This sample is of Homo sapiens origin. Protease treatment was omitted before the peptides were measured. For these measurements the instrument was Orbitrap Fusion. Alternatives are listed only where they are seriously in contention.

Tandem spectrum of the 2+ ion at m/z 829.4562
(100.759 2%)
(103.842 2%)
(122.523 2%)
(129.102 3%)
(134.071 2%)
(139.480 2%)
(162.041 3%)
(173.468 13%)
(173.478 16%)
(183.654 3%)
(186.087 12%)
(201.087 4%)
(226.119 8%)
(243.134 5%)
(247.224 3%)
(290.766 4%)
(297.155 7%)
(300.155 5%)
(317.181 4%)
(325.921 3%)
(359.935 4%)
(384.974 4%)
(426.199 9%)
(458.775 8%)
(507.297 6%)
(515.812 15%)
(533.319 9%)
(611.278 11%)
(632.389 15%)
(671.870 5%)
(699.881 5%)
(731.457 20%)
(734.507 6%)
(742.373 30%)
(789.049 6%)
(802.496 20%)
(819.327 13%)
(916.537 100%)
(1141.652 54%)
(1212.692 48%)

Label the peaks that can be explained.
mz,ion
317.181,y3 +GQL
742.373,y7
533.319,b5
632.389,b6 +V
731.457,b7 +V
802.496,b8 +A
916.537,b9 +N
458.775,b9^2+
507.297,b10^2+ +P
1141.652,b11 +Q
1212.692,b12 +A
699.881,b14^2+ +EG
243.134,y2-NH3
300.155,y3-NH3
186.087,int AN
201.087,int AE
226.119,int PQ
297.155,int PQA
426.199,int PQAE
611.278,int PQAEGQ

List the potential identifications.
* KPVAHVVANPQAEGQL, 0.99

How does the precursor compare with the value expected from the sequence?
The m/z calculates to 829.4547, so the error is +1.9 ppm.

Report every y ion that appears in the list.
y3 and y7.